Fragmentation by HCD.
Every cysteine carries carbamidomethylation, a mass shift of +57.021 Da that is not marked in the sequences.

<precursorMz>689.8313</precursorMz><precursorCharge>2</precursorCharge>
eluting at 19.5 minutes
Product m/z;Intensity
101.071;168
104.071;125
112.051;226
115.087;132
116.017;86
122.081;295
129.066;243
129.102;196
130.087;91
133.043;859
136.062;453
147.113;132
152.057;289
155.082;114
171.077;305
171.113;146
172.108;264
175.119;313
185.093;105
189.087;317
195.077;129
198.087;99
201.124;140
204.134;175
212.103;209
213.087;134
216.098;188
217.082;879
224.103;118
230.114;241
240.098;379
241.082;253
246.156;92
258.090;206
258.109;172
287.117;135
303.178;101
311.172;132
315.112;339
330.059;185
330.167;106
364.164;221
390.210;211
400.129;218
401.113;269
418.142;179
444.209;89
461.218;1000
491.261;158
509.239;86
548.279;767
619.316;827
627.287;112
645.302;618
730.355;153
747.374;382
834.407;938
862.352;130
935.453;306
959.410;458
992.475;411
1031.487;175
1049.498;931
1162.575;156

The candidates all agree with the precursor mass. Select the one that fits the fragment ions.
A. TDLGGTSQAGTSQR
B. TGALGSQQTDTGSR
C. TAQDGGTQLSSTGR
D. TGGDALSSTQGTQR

A, which is TDLGGTSQAGTSQR.

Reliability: very high
Peaks accounted for: 834.407 y8; 1049.498 y11; 217.082 b2; 619.316 y6; 548.279 y5; 992.475 y10; 747.374 y7; 189.087 a2; 175.119 y1; 935.453 y9; 230.114 AGT internal; 390.210 y3; 212.103 AGT-18 internal; 216.098 GGT internal; 1031.487 y11-18; 101.071 Q immonium; 491.261 y4; 1162.575 y12; 730.355 y7-17; 330.167 b3; 303.178 y2; 198.087 GGT-18 internal; 444.209 b5
Probable second peptide in the scan: QECPGCPSPCGK, 2+, precursor 688.77. Ions: 147.113 y1; 204.134 y2; 258.109 b2; 364.164 y3; 418.142 b3; 461.218 y4; 645.302 y6; 862.352 y8; 959.410 y9